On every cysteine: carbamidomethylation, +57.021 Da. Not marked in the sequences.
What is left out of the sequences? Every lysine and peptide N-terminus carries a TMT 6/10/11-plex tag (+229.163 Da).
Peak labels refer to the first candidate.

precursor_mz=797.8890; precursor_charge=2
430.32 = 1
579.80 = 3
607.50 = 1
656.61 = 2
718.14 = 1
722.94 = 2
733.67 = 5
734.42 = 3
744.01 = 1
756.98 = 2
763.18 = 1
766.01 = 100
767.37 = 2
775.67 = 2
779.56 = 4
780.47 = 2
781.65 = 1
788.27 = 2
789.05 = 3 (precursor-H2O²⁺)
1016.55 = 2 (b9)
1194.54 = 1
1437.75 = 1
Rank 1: AEAGSQTAAGAM(+15.99)ER - 60% / other - 40%
Observed mass: 1593.763 Da

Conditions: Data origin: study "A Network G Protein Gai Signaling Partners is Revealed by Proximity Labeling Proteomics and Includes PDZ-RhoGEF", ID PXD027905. Biological source: Homo sapiens. Protease for the digest: trypsin. The instrument was Orbitrap Fusion, and the fragmentation method was CID. MS2 resolution: low (0.5 m/z tolerance).